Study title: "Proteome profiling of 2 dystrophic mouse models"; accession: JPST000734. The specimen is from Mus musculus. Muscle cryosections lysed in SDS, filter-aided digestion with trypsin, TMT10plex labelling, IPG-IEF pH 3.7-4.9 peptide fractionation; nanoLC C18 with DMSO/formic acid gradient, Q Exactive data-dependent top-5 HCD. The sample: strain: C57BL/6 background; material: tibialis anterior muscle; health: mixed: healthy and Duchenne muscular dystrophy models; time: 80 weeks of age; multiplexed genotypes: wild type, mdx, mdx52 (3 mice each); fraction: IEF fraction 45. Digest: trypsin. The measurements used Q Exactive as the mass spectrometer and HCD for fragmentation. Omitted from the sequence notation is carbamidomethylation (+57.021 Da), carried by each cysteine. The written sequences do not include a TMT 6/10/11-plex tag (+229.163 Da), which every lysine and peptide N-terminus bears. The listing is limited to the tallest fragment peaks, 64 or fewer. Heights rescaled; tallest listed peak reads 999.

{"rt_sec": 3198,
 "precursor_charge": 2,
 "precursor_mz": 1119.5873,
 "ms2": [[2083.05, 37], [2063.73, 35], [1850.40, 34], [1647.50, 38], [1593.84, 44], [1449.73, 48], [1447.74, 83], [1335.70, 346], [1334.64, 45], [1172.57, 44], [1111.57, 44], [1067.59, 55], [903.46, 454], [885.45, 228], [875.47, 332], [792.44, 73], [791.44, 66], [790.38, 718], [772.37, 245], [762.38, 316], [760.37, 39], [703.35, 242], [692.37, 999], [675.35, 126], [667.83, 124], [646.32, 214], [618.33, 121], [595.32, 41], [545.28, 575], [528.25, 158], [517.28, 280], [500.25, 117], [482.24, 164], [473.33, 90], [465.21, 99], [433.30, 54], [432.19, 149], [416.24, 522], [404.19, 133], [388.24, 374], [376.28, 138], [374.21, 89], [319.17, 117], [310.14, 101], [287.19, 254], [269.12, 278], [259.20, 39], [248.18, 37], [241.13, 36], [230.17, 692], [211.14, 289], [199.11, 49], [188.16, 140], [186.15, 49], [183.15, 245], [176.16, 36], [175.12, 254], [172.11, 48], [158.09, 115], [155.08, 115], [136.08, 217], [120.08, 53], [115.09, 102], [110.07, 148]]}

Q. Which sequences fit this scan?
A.
1) GEETGSLPGNYLVPIYSGR (99%)

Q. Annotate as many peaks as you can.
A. y1 at 175.12 | y3 at 319.17 | y4 at 482.24 | y5 at 595.32 | y6 at 692.37 | y7 at 791.44 | y9 at 1067.59 | y12 at 1335.70 | b1 at 287.19 | b2 at 416.24 | b3 at 545.28 | b4 at 646.32 | b5 at 703.35 | b6 at 790.38 | b7 at 903.46 | b11 at 1334.64 | b12 at 1447.74 | y1-NH3 at 158.09 | y4-NH3 at 465.21 | y6-NH3 at 675.35 | b6-H2O at 772.37 | b7-H2O at 885.45 | a1 at 259.20 | a2 at 388.24 | a3 at 517.28 | a4 at 618.33 | a6 at 762.38 | a7 at 875.47 | int. PG at 155.08 | int. LP-CO at 183.15 | int. LP at 211.14 | int. PGN at 269.12 | int. PIY at 374.21 | int. PGNY at 432.19 | immonium Y at 136.08 | tag ion at 230.17

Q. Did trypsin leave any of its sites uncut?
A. None.

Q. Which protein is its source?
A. Myomesin-1 (Myom1, Q62234), residues 137 to 155.

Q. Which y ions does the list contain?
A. y1, y3, y4, y5, y6, y7, y9 and y12.